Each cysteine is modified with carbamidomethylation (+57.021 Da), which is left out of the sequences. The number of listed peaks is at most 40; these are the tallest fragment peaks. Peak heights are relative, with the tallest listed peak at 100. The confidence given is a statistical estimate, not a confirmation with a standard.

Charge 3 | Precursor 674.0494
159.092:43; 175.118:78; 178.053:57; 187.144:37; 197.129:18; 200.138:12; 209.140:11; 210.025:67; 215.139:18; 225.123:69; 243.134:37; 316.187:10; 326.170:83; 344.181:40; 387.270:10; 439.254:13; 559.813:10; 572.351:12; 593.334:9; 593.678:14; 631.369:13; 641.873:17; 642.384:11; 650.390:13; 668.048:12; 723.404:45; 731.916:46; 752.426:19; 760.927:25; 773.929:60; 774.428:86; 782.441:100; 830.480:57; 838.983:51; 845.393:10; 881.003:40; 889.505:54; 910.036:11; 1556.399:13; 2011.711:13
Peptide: (+42.01)-SLTLTYFPVRGRAEVIR 0.90
Mods: acetylation on the N-terminus
Precursor mass error: -0.1 ppm
Explained intensity: 71%
Bond coverage: 7 of 16
Source protein: Glutathione S-transferase (GSTP1, B5XDI5)
Taxon: Salmo salar
Stretches of unproven order: S1-L2, F7-E14, V15-I16
Assignments: 175.12: y1, 197.13: internal PV, 215.14: a2, 225.12: b2-H2O, 243.13: b2, 316.19: a3, 326.17: b3-H2O, 344.18: b3, 387.27: y3, 439.25: b4-H2O, 641.87: y11-NH3^2+, 650.39: y11^2+, 668.05: prec-H2O^3+, 723.40: y12-NH3^2+, 731.92: y12^2+, 773.93: y13-NH3^2+, 774.43: y13-NH3^2+ isotope, 782.44: y13^2+, 830.48: y14-NH3^2+, 838.98: y14^2+, 881.00: y15-NH3^2+, 889.51: y15^2+

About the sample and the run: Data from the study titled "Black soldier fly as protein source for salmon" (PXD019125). The sample is from Salmo salar. The study tested how diets with graded levels of black soldier fly larvae meal or paste, replacing part of the protein of a fishmeal and plant protein control diet, affect gut health, immune response and the skin mucus proteome of pre-smolt Atlantic salmon. Seven diets (two controls, three larvae meal levels, two larvae paste levels) were fed to triplicate tanks for seven weeks, and skin mucus from three fish per diet was analysed by label-free proteomics. Recorded for this sample: material: skin mucus; time: 7 weeks of feeding. Digestion was done with trypsin. Spectra were recorded on Q Exactive using HCD fragmentation.